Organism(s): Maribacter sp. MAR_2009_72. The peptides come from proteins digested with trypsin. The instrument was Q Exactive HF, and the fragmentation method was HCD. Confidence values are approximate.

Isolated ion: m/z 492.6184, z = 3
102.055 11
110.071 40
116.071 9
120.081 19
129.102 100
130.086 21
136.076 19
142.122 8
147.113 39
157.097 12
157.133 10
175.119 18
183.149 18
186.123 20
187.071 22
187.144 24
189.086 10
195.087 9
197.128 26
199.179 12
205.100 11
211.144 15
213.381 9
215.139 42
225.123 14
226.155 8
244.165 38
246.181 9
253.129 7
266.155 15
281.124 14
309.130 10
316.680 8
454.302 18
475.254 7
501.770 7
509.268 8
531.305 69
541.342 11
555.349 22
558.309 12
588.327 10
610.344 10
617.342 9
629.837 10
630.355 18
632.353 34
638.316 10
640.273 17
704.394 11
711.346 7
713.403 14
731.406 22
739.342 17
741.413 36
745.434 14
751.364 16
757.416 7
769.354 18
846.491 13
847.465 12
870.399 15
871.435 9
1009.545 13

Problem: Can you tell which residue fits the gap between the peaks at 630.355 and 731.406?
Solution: The interval measures 101.051 and matches threonine (T), residue mass 101.048.

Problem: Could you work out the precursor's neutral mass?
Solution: (m/z − 1.00728) × 3 = 1474.833 Da.

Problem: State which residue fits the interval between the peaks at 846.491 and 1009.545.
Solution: Gap of 163.054 observed, consistent with residue mass 163.063 for tyrosine (Y).

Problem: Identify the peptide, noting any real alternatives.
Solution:
1. AGKPLYTITPMKR (confident)

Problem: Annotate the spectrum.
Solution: 175.119: y(1) +R | 531.305: y(4) +PMK | 266.155: y(4)(2+) | 632.353: y(5) +T | 316.680: y(5)(2+) | 745.434: y(6) +I | 846.491: y(7) +T | 1009.545: y(8) +Y | 610.344: y(10)(2+) +PL | 630.355: b(6) | 731.406: b(7) +T | 120.081: b(3)-H2O(2+) | 713.403: b(7)-H2O | 475.254: internal PLYT | 136.076: imm. Y

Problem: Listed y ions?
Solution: y1, y4, y5, y6, y7, y8 and y10.

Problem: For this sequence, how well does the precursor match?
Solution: Computed m/z 492.6183, giving +0.2 ppm error.

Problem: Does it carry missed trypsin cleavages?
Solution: Yes, 1: after K12.